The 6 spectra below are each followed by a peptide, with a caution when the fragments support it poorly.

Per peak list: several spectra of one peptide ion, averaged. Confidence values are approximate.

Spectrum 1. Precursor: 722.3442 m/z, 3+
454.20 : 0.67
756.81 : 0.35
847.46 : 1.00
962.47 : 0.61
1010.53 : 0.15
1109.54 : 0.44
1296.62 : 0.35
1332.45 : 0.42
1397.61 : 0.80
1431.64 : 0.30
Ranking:
  ETGAIVVVTGEM[Oxidation]DYVTDGHR (prob. 0.60)
What each peak is: 454.20 is b5-H2O | 847.46 is y7 | 962.47 is y8 | 1109.54 is y9

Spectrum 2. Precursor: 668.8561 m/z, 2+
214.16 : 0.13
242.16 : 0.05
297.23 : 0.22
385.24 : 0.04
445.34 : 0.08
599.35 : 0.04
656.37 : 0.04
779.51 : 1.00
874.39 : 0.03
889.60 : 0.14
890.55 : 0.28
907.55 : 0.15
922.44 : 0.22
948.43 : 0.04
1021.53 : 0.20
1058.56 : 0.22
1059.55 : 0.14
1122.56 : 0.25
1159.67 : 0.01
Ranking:
  NSDIQPTVESL[Label:13C(6)]K (prob. 0.60)
What each peak is: 445.34 is y8-H2O++ | 779.51 is y7 | 889.60 is y8-H2O | 890.55 is y8-NH3 | 907.55 is y8

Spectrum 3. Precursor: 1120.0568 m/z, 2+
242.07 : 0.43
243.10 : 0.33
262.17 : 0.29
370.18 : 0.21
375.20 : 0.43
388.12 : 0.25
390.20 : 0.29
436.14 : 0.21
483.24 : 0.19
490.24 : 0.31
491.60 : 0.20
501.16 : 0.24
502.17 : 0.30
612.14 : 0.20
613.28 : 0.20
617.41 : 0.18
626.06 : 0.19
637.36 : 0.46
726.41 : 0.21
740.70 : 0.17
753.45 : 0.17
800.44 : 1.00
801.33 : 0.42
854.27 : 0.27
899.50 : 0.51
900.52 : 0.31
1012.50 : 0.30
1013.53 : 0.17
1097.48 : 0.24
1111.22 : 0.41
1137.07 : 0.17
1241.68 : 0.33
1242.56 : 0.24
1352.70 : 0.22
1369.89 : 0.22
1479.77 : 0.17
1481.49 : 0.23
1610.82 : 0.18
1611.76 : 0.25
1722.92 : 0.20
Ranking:
  LQMQQLQQNN[Deamidated]IVYFDLDK (prob. 0.55)
  LQMQQLQQN[Deamidated]NIVYFDLDK (prob. 0.40)
Too few site-determining ions to place the modification firmly.
What each peak is (best match): 242.07 is b2 | 262.17 is y2 | 375.20 is y3 | 483.24 is b4-H2O | 490.24 is y4 | 501.16 is b4 | 637.36 is y5 | 800.44 is y6 | 801.33 is y6 iso1 | 899.50 is y7 | 900.52 is y7 iso1 | 1012.50 is y8 | 1013.53 is y8 iso1 | 1111.22 is precursor-H2O++ | 1241.68 is y10 | 1242.56 is y10 iso1 | 1352.70 is y11-NH3 | 1369.89 is y11 | 1479.77 is y12-H2O | 1610.82 is y13

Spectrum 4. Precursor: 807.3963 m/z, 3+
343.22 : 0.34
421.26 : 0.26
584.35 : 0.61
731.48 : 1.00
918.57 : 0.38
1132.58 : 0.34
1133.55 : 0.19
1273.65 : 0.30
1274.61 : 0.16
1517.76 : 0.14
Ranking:
  ALGTPLMSDPFGTNTWFYVFR (prob. 0.90)
Molecular formula: C115H162N26O30S
Share of listed intensity explained: 90%
Residues the ladder does not order: A1-T4, P5-T13, N14-W16, V19-R21
What each peak is: 343.22 is b4 | 421.26 is y3 | 584.35 is y4 | 731.48 is y5 | 1132.58 is y8 | 1133.55 is y8 iso1 | 1273.65 is y10-NH3 | 1274.61 is y10-NH3 iso1 | 1517.76 is y12-NH3

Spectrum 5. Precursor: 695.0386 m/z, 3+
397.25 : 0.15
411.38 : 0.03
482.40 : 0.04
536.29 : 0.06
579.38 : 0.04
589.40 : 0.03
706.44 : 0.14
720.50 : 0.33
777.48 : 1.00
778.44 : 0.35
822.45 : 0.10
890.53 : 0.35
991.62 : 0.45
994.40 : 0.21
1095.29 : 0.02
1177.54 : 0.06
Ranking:
  LHIGDGLDN[Deamidated]GVTIGPL[Label:13C(6)]IDEK (prob. 0.90)
Molecular formula: C85[13C]6H149N23O32
Share of listed intensity explained: 81%
Residues the ladder does not order: L1-D5, G6-L7, N9-V11, P15-K20
What each peak is: 411.38 is b8++ | 536.29 is b5 | 706.44 is b7 | 720.50 is y6 | 777.48 is y7 | 778.44 is y7 iso1 | 890.53 is y8 | 991.62 is y9

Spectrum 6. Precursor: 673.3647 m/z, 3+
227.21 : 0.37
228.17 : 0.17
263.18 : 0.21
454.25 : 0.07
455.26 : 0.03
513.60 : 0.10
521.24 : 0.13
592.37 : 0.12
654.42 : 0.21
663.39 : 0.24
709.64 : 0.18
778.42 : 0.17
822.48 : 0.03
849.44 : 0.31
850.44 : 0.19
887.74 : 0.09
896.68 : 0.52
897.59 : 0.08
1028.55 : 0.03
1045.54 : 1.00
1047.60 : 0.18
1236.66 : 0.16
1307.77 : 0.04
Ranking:
  LLNL[Label:13C(6)]EQAGKPVADAASMQR (prob. 0.90)
Molecular formula: C79[13C]6H146N26O28S
Share of listed intensity explained: 68%
Residues the ladder does not order: N3-K9, P10-V11, S16-R19
What each peak is: 227.21 is b2 | 521.24 is y4 | 592.37 is y5 | 663.39 is y6 | 778.42 is y7 | 849.44 is y8 | 850.44 is y8 iso1 | 887.74 is y17-H2O++ | 896.68 is y17++ | 1028.55 is y10-NH3 | 1045.54 is y10

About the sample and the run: This sample is of Escherichia coli origin. Precursors were fragmented using HCD. Fragment tolerance: 0.5 m/z.